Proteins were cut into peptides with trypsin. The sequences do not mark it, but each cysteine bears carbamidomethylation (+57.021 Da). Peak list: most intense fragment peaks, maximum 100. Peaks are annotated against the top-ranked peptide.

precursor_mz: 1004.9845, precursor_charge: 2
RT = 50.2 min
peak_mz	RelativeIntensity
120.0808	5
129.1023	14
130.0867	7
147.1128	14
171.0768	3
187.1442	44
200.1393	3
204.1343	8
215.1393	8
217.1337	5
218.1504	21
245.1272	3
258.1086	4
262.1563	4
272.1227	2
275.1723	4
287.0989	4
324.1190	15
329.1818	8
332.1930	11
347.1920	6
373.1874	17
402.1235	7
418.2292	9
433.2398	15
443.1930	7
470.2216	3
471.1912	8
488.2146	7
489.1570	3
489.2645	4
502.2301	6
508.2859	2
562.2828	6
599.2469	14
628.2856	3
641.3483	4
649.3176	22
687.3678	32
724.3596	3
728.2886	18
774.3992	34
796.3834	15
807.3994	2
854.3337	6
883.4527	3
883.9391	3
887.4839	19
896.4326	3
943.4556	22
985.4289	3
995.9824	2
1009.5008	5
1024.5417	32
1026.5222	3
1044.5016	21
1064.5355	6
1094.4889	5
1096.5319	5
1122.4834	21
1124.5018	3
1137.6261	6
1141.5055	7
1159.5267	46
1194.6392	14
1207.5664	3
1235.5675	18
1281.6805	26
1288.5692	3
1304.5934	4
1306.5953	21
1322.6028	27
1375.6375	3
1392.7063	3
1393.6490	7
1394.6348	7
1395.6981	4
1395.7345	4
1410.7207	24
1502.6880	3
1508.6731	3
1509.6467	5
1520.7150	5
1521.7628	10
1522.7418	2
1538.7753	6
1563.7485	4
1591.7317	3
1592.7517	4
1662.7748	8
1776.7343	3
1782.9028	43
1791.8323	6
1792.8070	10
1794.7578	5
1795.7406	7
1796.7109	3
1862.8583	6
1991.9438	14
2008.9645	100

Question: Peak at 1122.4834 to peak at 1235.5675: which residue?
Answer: Difference 113.0841, in line with leucine or isoleucine (L/I) (residue mass 113.0841).

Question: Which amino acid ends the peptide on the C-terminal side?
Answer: Lysine (K)

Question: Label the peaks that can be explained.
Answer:
120.0808 imm. F
129.1023 y1-H2O
130.0867 y1-NH3
147.1128 y1
200.1393 y2-H2O
217.1337 int PF-CO
218.1504 y2
245.1272 int PF
258.1086 int QE
272.1227 int AAE
324.1190 b3
329.1818 y3-H2O
347.1920 y3
373.1874 int PFQ
418.2292 y4
443.1930 a4
470.2216 int PTAAE
471.1912 b4
488.2146 int DPFQ
489.2645 y5
502.2301 int PFQE
599.2469 b5
641.3483 y13++
687.3678 y7
728.2886 b6
774.3992 y8
854.3337 b8-H2O
887.4839 y9
985.4289 b9
995.9824 precursor-H2O++
1024.5417 y10
1094.4889 a10
1122.4834 b10
1137.6261 y11
1194.6392 y12
1207.5664 a11
1235.5675 b11
1281.6805 y13
1304.5934 b12-H2O
1322.6028 b12
1392.7063 y14-H2O
1410.7207 y14
1502.6880 b14-H2O
1520.7150 b14
1521.7628 y15-NH3
1538.7753 y15
1563.7485 a15
1591.7317 b15
1662.7748 b16
1782.9028 y17
1791.8323 b17
1862.8583 b18
2008.9645 precursor

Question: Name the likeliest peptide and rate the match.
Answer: (pyro)-QDPFQESGLHLSPTAAEAK
Probability correct: 0.99
Also possible: none

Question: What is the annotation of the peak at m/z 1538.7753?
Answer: The ion y15 accounts for m/z 1538.7753: the last 15 residues (QESGLHLSPTAAEAK), charge 1+.

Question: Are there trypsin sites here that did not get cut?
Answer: Missed cleavages: none.

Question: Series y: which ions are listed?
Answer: y1, y2, y3, y4, y5, y7, y8, y9, y10, y11, y12, y13, y14, y15 and y17.

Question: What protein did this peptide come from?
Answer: Na(+)/H(+) exchange regulatory cofactor NHE-RF2 (NHERF2, Q15599), residues 292 to 310.